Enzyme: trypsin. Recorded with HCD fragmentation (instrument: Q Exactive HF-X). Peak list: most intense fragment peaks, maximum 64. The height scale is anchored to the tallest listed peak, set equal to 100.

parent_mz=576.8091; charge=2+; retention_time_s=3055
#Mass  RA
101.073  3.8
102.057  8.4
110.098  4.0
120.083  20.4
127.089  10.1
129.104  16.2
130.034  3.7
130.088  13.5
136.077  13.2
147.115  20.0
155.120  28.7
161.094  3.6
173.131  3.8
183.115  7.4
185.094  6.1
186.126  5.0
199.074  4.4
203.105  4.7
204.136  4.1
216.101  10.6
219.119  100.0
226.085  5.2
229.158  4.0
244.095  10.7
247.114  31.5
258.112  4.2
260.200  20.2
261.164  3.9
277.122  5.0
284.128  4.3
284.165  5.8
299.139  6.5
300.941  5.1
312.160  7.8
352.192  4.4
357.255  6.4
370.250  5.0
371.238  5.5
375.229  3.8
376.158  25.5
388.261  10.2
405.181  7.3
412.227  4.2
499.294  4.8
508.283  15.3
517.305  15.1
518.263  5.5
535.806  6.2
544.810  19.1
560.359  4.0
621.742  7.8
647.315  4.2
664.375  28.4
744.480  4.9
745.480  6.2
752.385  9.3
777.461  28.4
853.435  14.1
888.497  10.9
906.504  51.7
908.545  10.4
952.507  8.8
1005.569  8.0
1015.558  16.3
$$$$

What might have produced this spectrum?
1. M[+15.9949]VELFEQLK (prob. 99%)

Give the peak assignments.
147.115: y1
260.200: y2
388.261: y3
517.305: y4
664.375: y5
777.461: y6
906.504: y7
1005.569: y8
247.114: b2
376.158: b3
129.104: y1-H2O
130.088: y1-NH3
370.250: y3-H2O
499.294: y4-H2O
888.497: y7-H2O
183.115: b2-CH4SO
312.160: b3-CH4SO
219.119: a2
544.810: parent-CH4SO++
258.112: internal EQ
261.164: internal LF
277.122: internal FE
405.181: internal FEQ
101.073: imm. Q
102.057: imm. E
120.083: imm. F

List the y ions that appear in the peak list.
y1, y2, y3, y4, y5, y6, y7 and y8.